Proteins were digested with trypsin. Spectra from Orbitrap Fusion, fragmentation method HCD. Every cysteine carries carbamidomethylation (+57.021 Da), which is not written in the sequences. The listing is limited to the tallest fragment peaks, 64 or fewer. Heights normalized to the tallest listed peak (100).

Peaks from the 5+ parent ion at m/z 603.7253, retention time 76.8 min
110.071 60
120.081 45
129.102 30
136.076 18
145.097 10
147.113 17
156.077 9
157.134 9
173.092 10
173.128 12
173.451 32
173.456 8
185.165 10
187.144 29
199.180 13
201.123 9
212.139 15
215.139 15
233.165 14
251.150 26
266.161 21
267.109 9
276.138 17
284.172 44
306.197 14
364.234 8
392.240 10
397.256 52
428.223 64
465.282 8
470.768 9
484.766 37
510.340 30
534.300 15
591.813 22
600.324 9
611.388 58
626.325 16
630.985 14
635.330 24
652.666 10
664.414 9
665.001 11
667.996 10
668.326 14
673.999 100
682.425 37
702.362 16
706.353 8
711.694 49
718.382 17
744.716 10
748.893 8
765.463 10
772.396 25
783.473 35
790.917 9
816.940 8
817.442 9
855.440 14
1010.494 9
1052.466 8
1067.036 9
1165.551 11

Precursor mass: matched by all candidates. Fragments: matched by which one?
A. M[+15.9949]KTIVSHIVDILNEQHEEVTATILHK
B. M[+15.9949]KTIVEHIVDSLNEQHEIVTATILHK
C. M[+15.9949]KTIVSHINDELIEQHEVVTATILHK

Option B: M[+15.9949]KTIVEHIVDSLNEQHEIVTATILHK. The b and y ion matches total 13 for A, 25 for B and 13 for C.

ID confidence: 99%
Annotated peaks:
673.999	b17³⁺
428.223	b7²⁺
110.071	imm H
611.388	y5
397.256	y3
711.694	b18³⁺
284.172	y2
484.766	b8²⁺
682.425	y6
783.473	y7
510.340	y4
129.102	y1-H2O
187.144	int. TI-CO
251.150	int. HI
635.330	b11²⁺
591.813	b10²⁺
266.161	y2-H2O
276.138	b2
718.382	b6
147.113	y1
626.325	b11-H2O²⁺
534.300	b9²⁺
212.139	b2-CH4SO
215.139	int. TI
306.197	y5²⁺
630.985	b16³⁺
855.440	b7
173.128	int. SL-CO
744.716	b19³⁺
173.092	int. TA
392.240	y7²⁺
145.097	int. TA-CO
765.463	y7-H2O
1067.036	b18²⁺
817.442	y14²⁺ M+1
267.109	int. EH
600.324	p-NH3⁵⁺
664.414	y6-H2O
1010.494	b17²⁺
201.123	int. SL
364.234	int. ILH
816.940	y14²⁺
748.893	b13²⁺
465.282	int. TILH